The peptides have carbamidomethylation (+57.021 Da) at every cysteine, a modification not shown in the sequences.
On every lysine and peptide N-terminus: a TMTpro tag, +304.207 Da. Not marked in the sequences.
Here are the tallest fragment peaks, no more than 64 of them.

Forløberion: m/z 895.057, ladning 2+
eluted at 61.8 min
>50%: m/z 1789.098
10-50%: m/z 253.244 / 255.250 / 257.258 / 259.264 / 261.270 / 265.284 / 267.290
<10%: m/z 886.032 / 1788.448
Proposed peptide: SKNDTALK (0.60)
Neutral mass: 1788.099 Da
Identified fragments:
1789.098  precursor+
886.032  precursor-H2O++

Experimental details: The sample was obtained from Cricetulus griseus. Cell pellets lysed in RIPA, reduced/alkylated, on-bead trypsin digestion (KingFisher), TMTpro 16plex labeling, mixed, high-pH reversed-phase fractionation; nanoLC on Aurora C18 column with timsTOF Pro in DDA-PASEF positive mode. Sample conditions: run type: fraction series; strain: CHO-K1 GS; material: cells; extract: tryptic peptides, high pH reversed-phase fraction; fraction: fraction 3. Digestion enzyme: trypsin. Instrument used: timsTOF Pro.